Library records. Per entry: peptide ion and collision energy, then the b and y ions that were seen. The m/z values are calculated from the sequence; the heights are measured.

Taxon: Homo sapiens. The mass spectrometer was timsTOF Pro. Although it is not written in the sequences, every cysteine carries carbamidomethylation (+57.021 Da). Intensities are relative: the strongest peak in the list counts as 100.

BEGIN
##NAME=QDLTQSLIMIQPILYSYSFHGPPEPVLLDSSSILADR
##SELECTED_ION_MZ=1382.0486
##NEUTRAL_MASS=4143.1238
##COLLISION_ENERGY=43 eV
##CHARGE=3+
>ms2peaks
<361.183, 95> "y3"
<474.267, 100> "y4"
<586.283, 67> "b5"
<786.399, 70> "b7"
<806.433, 63> "y15^2"
<883.470, 75> "y17^2"
<899.483, 52> "b8"
<1189.642, 34> "y11"
END

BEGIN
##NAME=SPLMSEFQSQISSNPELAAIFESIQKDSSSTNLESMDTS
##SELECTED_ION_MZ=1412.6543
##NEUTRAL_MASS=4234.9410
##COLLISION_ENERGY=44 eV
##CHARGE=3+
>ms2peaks
<429.217, 38> "b4"
<453.165, 100> "y4"
<540.197, 35> "y5"
<669.240, 63> "y6"
<782.324, 47> "y7"
<792.360, 47> "b7"
<920.418, 33> "b8"
<997.414, 32> "y9"
<1007.450, 29> "b9"
<1084.446, 43> "y10"
<1145.523, 65> "y21^2"
<1171.478, 51> "y11"
<1181.042, 29> "y22^2"
<1258.510, 24> "y12"
<1350.631, 39> "y25^2"
<1407.653, 60> "y26^2"
END

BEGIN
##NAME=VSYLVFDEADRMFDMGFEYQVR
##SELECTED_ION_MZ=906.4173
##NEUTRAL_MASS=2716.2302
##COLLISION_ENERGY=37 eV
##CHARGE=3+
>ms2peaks
<350.171, 69> "b3"
<463.255, 70> "b4"
<515.245, 57> "y8^2"
<562.324, 80> "b5"
<565.309, 55> "y4"
<648.317, 98> "b11^2"
<694.352, 34> "y5"
<709.392, 36> "b6"
<711.813, 51> "y11^2"
<787.371, 47> "b13^2"
<841.420, 34> "y6"
<882.895, 50> "y14^2"
<898.442, 40> "y7"
<947.417, 100> "y15^2"
<953.461, 42> "b8"
<1004.930, 63> "y16^2"
<1012.450, 27> "b17^2"
<1024.499, 37> "b9"
<1029.482, 52> "y8"
<1078.464, 62> "y17^2"
<1127.998, 54> "y18^2"
<1139.526, 44> "b10"
<1144.509, 9> "y9"
<1184.541, 33> "y19^2"
<1295.627, 22> "b11"
<1309.588, 25> "y21^2"
<1422.618, 29> "y11"
END

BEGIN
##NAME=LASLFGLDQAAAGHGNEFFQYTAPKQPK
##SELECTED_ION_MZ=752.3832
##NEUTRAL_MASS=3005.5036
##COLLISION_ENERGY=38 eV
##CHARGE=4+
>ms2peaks
<244.166, 74> "y2"
<272.160, 74> "b3"
<500.319, 64> "y4"
<532.313, 39> "b5"
<589.334, 59> "b6"
<597.372, 49> "y5"
<668.409, 64> "y6"
<769.457, 46> "y7"
<827.915, 100> "y14^2"
<896.444, 48> "y15^2"
<924.955, 38> "y16^2"
<932.520, 38> "y8"
<960.474, 61> "y17^2"
<1095.540, 48> "y20^2"
<1153.053, 8> "y21^2"
<1209.595, 70> "y22^2"
END

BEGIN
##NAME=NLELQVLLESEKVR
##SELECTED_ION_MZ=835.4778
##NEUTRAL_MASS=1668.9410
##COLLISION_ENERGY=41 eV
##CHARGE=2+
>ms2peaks
<357.177, 78> "b3"
<470.261, 100> "b4"
<598.320, 81> "b5"
<618.357, 32> "y5"
<697.388, 48> "b6"
<747.400, 67> "y6"
<860.484, 24> "y7"
<973.568, 52> "y8"
<1052.599, 27> "b9"
<1072.636, 27> "y9"
<1200.695, 52> "y10"
<1313.779, 85> "y11"
END

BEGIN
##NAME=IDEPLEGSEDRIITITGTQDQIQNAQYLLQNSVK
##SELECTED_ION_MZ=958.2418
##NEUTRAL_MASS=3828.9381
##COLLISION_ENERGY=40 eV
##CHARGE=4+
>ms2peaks
<447.256, 50> "y4"
<575.315, 100> "y5"
<621.286, 62> "b11^2"
<677.828, 73> "b12^2"
<688.399, 41> "y6"
<697.340, 32> "b6"
<734.370, 6> "b13^2"
<754.362, 16> "b7"
<801.483, 5> "y7"
<841.436, 25> "b15^2"
<891.960, 61> "b16^2"
<964.546, 39> "y8"
<1092.537, 40> "b20^2"
<1092.605, 26> "y9"
<1156.566, 28> "b21^2"
<1213.108, 25> "b22^2"
<1277.685, 21> "y11"
<1354.649, 39> "b12"
<1405.743, 15> "y12"
<1467.733, 20> "b13"
END

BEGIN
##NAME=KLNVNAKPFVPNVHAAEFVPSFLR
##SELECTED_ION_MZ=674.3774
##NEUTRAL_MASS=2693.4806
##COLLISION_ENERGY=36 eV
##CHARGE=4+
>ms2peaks
<435.271, 34> "y3"
<522.303, 57> "y4"
<556.335, 26> "b10^2"
<619.356, 100> "y5"
<637.338, 56> "y11^2"
<640.378, 24> "b6"
<718.425, 20> "y6"
<792.420, 16> "y14^2"
<841.954, 27> "y15^2"
<865.493, 34> "y7"
<865.525, 15> "b8"
<964.015, 24> "y17^2"
<994.536, 12> "y8"
<1028.062, 11> "y18^2"
<1065.573, 15> "y9"
<1120.602, 30> "y20^2"
<1136.610, 37> "y10"
<1273.669, 39> "y11"
<1372.737, 23> "y12"
<1583.833, 3> "y14"
END

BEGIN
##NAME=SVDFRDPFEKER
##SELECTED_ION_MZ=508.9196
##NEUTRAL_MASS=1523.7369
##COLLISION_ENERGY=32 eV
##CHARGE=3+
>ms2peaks
<304.162, 66> "y2"
<432.257, 88> "y3"
<561.299, 67> "y4"
<605.304, 38> "b5"
<612.312, 94> "y9^2"
<669.826, 99> "y10^2"
<708.367, 95> "y5"
<719.360, 62> "y11^2"
<720.331, 49> "b6"
<805.420, 100> "y6"
<920.447, 73> "y7"
<964.452, 20> "b8"
END

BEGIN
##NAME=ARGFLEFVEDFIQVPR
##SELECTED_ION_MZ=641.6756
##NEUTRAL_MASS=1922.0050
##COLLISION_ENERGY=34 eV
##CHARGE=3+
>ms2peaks
<272.172, 31> "y2"
<371.240, 51> "y3"
<432.235, 40> "b4"
<460.753, 61> "b8^2"
<499.299, 64> "y4"
<612.383, 33> "y5"
<674.362, 100> "b6"
<759.451, 39> "y6"
<821.430, 33> "b7"
<874.478, 56> "y7"
<920.499, 22> "b8"
<1003.521, 82> "y8"
<1164.568, 14> "b10"
END

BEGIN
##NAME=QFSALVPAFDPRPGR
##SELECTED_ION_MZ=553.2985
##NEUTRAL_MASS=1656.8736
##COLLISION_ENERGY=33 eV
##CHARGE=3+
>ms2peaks
<291.677, 100> "y5^2"
<329.193, 31> "y3"
<506.770, 46> "y9^2"
<582.347, 77> "y5"
<612.846, 43> "y11^2"
<691.881, 24> "y13^2"
<1012.532, 25> "y9"
END

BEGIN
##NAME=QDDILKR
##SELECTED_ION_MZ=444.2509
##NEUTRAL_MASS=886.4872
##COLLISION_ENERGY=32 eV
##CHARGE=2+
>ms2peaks
<303.214, 100> "y2"
<416.298, 38> "y3"
<529.382, 46> "y4"
<644.409, 50> "y5"
<759.436, 61> "y6"
END

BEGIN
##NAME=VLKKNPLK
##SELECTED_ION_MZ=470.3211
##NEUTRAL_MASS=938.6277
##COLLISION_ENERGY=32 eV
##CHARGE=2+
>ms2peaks
<260.197, 57> "y2"
<357.250, 80> "y3"
<469.350, 56> "b4"
<471.293, 100> "y4"
<583.393, 61> "b5"
<599.388, 54> "y5"
<727.482, 98> "y6"
<840.567, 72> "y7"
END

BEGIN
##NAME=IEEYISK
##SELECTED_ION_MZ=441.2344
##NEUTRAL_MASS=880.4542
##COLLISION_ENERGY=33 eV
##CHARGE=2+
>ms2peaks
<243.134, 100> "b2"
<347.229, 58> "y3"
<510.292, 55> "y4"
<639.335, 68> "y5"
<768.377, 50> "y6"
END

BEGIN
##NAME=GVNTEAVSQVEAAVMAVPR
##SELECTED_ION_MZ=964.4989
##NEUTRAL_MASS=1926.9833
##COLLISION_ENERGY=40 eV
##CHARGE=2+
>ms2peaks
<272.172, 46> "y2"
<371.240, 100> "y3"
<372.188, 38> "b4"
<442.277, 21> "y4"
<572.267, 52> "b6"
<573.318, 28> "y5"
<671.336, 66> "b7"
<672.386, 69> "y6"
<743.423, 44> "y7"
<758.368, 54> "b8"
<814.460, 39> "y8"
<886.427, 16> "b9"
<943.503, 29> "y9"
<985.495, 32> "b10"
<1042.571, 74> "y10"
<1170.630, 53> "y11"
<1185.575, 45> "b12"
<1257.662, 35> "y12"
<1356.730, 16> "y13"
<1556.810, 6> "y15"
<1656.826, 13> "b17"
END